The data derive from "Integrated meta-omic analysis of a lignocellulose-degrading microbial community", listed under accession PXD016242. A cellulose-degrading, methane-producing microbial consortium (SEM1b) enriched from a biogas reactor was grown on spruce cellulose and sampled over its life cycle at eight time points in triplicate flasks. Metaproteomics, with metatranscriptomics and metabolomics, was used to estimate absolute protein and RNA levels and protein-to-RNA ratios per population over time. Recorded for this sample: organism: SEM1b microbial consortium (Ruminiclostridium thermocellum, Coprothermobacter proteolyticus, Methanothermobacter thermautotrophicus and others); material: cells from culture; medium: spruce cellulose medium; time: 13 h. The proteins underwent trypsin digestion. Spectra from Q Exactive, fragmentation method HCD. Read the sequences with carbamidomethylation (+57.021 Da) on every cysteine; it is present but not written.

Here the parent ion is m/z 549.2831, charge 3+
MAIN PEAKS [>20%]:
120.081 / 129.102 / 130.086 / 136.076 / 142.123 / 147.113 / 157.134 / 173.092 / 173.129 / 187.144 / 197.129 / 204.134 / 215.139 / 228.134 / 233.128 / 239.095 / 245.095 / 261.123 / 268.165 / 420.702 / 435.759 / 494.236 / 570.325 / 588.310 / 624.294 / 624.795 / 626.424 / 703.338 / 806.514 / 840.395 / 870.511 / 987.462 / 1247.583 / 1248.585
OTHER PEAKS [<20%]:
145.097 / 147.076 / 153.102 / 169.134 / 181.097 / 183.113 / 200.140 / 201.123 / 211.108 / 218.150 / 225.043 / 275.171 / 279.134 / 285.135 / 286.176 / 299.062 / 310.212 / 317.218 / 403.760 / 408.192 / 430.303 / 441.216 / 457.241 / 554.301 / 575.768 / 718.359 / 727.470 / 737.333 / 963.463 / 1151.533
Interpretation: ITAIPYFHDNAQGAK (0.99)
Modifications: none
Precursor mass error: +0.9 ppm
Bonds covered: 11 of 14
Protein: Zn-dependent hydrolases of the metallo-beta-lactamase superfamily (COPRO5265_1506, B5Y684)
Organism: Coprothermobacter proteolyticus
Residues whose order the peaks leave open: I1-T2, N10-Q12
Ion assignments: 147.11 = y1, 218.15 = y2, 275.17 = y3, 588.31 = y6, 703.34 = y7, 840.40 = y8, 420.70 = y8^2+, 987.46 = y9, 494.24 = y9^2+, 575.77 = y10^2+, 1247.58 = y11, 624.29 = y11^2+, 215.14 = b2, 286.18 = b3, 129.10 = y1-18, 130.09 = y1-17, 200.14 = y2-18, 201.12 = y2-17, 457.24 = y5-17, 197.13 = b2-18, 268.17 = b3-18, 187.14 = a2, 408.19 = internal PYF, 120.08 = imm F, 136.08 = imm Y, 624.80 = y11^2+ iso1, 1248.59 = y11 iso1